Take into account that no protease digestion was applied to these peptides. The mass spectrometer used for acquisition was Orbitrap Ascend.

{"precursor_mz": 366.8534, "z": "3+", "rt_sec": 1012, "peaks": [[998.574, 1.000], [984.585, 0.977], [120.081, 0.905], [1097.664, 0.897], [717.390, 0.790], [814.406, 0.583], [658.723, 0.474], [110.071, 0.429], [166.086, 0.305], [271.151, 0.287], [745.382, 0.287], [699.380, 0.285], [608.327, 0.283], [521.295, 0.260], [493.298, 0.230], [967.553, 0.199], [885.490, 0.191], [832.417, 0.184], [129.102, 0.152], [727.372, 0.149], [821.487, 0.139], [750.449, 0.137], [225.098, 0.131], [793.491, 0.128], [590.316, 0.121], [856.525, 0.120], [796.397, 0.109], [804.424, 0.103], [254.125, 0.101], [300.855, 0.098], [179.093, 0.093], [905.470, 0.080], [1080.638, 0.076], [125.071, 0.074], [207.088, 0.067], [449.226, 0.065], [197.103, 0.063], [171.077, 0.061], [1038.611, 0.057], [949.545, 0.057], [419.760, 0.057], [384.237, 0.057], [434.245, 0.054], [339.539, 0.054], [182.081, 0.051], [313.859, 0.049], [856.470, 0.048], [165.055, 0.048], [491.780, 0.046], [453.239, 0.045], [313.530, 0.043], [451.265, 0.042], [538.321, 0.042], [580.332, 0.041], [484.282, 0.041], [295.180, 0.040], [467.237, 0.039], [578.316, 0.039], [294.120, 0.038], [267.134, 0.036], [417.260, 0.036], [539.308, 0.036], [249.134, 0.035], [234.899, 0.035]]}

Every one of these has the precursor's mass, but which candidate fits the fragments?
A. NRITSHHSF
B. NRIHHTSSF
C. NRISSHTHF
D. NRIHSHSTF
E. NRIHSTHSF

NRIHSHSTF, labeled D. Ion types: b and y; matched: 4 for A, 5 for B, 5 for C, 9 for D and 6 for E.

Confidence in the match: 0.99
Labelled peaks: {"110.071": "imm(H)", "120.081": "imm(F)", "166.086": "y1", "254.125": "b2-NH3", "267.134": "y2", "271.151": "b2", "384.237": "b3", "467.237": "b8(2+)", "493.298": "a4", "521.295": "b4", "580.332": "a5", "590.316": "b5-H2O", "608.327": "b5", "717.390": "a6", "727.372": "b6-H2O", "745.382": "b6", "804.424": "a7", "814.406": "b7-H2O", "832.417": "b7"}